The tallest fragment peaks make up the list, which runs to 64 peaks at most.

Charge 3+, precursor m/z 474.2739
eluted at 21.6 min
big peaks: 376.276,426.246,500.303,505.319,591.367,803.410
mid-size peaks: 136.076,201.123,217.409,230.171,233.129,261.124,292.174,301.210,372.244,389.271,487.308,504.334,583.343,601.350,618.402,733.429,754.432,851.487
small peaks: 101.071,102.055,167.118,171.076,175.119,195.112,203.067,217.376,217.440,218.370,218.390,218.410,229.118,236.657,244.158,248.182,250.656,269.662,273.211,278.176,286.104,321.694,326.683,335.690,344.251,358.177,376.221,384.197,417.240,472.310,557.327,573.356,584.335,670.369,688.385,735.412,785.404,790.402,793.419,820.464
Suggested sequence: [TMT6plex]-AAQTSDLEK[TMT6plex] (99%)
PTMs: a TMT 6/10/11-plex tag on the N-terminus and a TMT 6/10/11-plex tag on K9
Molecular formula: C55[13C]8H107N13[15N]2O21
Precursor error: +1.7 ppm
Share of listed intensity explained: 61%
Backbone bonds with an ion: 8 of 8
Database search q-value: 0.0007
Taxon: Rattus norvegicus
Observed mass: 1419.800 Da
Residues the ladder does not order: none
Peak identities: imm(Q) at 101.071 | imm(E) at 102.055 | int. DL-CO at 201.123 | int. SD at 203.067 | int. DL at 229.118 | whole tag at 230.171 | y2-H2O++ at 244.158 | a1 at 273.211 | b1 at 301.210 | a2 at 344.251 | b2 at 372.244 | y1 at 376.276 | a3 at 472.310 | y2-H2O at 487.308 | b3 at 500.303 | y2 at 505.319 | a4 at 573.356 | b4-H2O at 583.343 | b4 at 601.350 | y3 at 618.402 | b5-H2O at 670.369 | b5 at 688.385 | y4 at 733.429 | b6-H2O at 785.404 | b6 at 803.410 | y5 at 820.464

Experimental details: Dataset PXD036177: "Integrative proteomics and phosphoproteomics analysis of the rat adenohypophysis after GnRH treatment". The sample under study is from Rattus norvegicus. Conditions of this sample: material: adenohypophysis; multiplexed conditions: negative control and GnRH (gonadorelin) treated. Cleavage enzyme: trypsin. Spectra were acquired by HCD fragmentation; the instrument was Q Exactive HF.